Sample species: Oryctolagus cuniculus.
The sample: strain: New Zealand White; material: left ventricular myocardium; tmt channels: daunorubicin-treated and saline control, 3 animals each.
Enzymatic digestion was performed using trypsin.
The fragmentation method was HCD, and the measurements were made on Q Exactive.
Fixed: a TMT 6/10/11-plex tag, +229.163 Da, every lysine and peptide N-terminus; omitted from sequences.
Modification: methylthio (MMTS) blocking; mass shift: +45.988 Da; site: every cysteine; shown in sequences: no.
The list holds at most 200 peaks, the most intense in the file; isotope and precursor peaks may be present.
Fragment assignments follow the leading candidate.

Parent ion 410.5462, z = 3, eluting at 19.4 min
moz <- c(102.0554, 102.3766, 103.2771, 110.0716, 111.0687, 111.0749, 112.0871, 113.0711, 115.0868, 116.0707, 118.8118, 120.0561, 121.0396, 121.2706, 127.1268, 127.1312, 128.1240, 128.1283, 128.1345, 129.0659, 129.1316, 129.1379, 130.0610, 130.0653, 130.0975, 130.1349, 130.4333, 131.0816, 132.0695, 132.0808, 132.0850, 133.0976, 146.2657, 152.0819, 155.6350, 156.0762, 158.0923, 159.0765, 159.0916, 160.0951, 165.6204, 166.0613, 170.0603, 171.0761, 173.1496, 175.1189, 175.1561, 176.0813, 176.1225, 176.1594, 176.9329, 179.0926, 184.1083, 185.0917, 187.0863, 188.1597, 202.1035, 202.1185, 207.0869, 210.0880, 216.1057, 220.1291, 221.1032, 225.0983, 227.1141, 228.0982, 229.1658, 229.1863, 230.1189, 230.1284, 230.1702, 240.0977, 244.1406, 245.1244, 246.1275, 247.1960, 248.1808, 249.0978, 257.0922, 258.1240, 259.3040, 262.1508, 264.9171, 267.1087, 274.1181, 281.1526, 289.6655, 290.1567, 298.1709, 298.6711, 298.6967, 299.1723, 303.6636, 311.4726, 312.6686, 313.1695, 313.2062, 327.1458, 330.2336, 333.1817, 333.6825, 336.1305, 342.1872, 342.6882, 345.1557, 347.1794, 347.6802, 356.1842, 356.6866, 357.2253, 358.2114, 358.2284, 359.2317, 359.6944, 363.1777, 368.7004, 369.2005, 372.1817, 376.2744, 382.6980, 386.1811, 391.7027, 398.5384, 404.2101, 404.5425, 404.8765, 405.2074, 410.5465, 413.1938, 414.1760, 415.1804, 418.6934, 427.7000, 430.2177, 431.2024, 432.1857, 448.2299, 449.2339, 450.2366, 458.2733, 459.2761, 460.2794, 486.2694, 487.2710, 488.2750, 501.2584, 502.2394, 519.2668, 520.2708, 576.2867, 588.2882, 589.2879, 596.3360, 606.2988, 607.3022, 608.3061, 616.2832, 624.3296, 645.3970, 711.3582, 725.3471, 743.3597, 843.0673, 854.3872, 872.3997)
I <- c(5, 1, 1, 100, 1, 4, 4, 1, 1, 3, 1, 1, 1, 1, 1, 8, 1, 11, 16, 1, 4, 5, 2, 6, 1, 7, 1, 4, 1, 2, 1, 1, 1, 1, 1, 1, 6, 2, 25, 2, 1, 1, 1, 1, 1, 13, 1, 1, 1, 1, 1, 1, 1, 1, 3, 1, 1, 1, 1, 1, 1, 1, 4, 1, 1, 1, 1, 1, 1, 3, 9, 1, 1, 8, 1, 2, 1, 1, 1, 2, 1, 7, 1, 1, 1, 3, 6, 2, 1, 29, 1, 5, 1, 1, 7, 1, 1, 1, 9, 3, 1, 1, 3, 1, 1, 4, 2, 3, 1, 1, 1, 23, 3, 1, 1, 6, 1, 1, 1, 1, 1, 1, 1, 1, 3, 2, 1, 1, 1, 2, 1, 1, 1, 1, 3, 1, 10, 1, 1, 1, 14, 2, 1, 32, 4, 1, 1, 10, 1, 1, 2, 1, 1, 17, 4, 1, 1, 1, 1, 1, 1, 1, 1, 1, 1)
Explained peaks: 102.0554 imm E | 110.0716 imm H | 111.0749 imm H 13C | 112.0871 imm R-NH3 | 127.1268 reporter ion | 127.1312 reporter ion | 128.1240 reporter ion | 128.1283 reporter ion | 128.1345 reporter ion | 129.1316 reporter ion | 129.1379 reporter ion | 130.1349 reporter ion | 131.0816 internal SA-CO | 132.0850 internal SA-CO 13C | 158.0923 y1-NH3 | 159.0765 internal SA | 159.0916 imm W | 160.0951 imm W 13C | 175.1189 y1 | 176.1225 y1 13C | 207.0869 internal HS-H2O | 216.1057 y3-NH3++ | 225.0983 internal HS | 230.1284 internal AW-CO | 230.1702 whole tag | 244.1406 y2-H2O | 245.1244 y2-NH3 | 246.1275 y2-NH3 13C | 249.0978 internal EH-H2O | 258.1240 internal AW | 262.1508 y2 | 267.1087 internal EH | 274.1181 internal WS | 303.6636 b3-H2O++ | 312.6686 b3++ | 313.1695 b3++ 13C | 327.1458 internal SAW-H2O | 330.2336 a1 | 345.1557 internal SAW | 347.1794 b4-H2O++ | 347.6802 b4-H2O++ 13C | 356.1842 b4++ | 356.6866 b4++ 13C | 358.2284 b1 | 359.2317 b1 13C | 363.1777 y6-H2O++ | 372.1817 y6++ | 382.6980 b5-H2O++ | 391.7027 b5++ | 404.5425 precursor-H2O+++ | 404.8765 precursor-H2O+++ 13C | 405.2074 precursor-H2O+++ 13C2 | 410.5465 precursor+++ | 427.7000 y7-H2O++ | 430.2177 y3-H2O | 431.2024 y3-NH3 | 432.1857 internal SAWS | 448.2299 y3 | 449.2339 y3 13C | 450.2366 y3 13C2 | 459.2761 a2 | 460.2794 a2 13C | 487.2710 b2 | 488.2750 b2 13C | 501.2584 y4-H2O | 502.2394 y4-NH3 | 519.2668 y4 | 520.2708 y4 13C | 588.2882 y5-H2O | 589.2879 y5-H2O 13C | 596.3360 a3 | 606.2988 y5 | 607.3022 y5 13C | 608.3061 y5 13C2 | 624.3296 b3 | 711.3582 b4 | 725.3471 y6-H2O | 743.3597 y6 | 854.3872 y7-H2O | 872.3997 y7
Best hit: QEHSAWSR
Estimated confidence: 99%
Not ruled out: -
Intensity explained: 77% | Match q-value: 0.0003 | Protein's organism: Oryctolagus cuniculus | Measured neutral mass: 1228.617 Da